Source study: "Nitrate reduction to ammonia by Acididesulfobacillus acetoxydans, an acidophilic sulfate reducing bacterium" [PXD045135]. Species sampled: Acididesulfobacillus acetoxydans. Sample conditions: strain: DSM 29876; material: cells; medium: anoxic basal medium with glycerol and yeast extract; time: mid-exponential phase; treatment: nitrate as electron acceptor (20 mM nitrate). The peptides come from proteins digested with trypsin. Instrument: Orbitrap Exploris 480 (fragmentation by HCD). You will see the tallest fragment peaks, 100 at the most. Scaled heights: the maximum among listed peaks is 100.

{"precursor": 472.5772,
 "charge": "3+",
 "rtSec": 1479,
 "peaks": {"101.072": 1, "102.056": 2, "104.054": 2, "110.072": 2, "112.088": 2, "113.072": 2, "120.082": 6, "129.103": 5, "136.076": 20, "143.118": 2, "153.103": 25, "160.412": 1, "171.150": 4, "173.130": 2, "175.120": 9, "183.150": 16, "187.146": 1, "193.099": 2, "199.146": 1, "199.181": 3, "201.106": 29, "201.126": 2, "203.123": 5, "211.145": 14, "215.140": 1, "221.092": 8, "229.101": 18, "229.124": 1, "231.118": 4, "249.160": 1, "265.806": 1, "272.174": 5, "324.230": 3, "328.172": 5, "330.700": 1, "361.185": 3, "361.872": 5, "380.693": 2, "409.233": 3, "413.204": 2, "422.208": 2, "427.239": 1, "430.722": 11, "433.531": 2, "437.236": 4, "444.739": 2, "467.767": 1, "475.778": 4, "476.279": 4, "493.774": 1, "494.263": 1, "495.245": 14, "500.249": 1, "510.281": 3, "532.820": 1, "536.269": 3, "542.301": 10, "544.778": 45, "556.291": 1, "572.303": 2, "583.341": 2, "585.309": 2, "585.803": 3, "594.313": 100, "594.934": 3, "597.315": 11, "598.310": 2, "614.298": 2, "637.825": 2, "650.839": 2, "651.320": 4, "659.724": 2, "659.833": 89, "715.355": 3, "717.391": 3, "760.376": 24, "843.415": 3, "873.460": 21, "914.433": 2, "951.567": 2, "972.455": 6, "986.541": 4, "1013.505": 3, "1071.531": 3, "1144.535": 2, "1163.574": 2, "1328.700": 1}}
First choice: PMVVEQTNRGER
Confidence: 99%
PTMs: none; Chemical formula: C57H98N20O20S; Calculated monoisotopic mass: 1414.6987 Da; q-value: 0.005; From protein: ATP-dependent Clp protease proteolytic subunit (clpP, A0A8S0WKV6); Organism: Acididesulfobacillus acetoxydans; Measured neutral mass: 1414.710 Da; Order not shown by the fragments: Q6-R9, G10-E11
Labelled peaks: 175.120: y1+ +R, 361.185: y3+ +GE, 430.722: y7++, 495.245: y8++ +E, 544.778: y9++ +V, 594.313: y10++ +V, 659.833: y11++ +M, 229.101: b2+ +PM, 328.172: b3+ +V, 427.239: b4+ +V, 614.298: y5-NH3+, 715.355: y6-NH3+, 843.415: y7-NH3+, 422.208: y7-NH3++, 972.455: y8-NH3+, 1071.531: y9-NH3+, 536.269: y9-NH3++, 585.309: y10-H2O++, 585.803: y10-NH3++, 651.320: y11-NH3++, 409.233: b4-H2O+, 201.106: a2+, 171.150: int. VV-CO, 199.146: int. VV, 203.123: int. MV-CO, 231.118: int. MV, 101.072: imm(Q), 102.056: imm(E), 104.054: imm(M), 112.088: imm(R-NH3)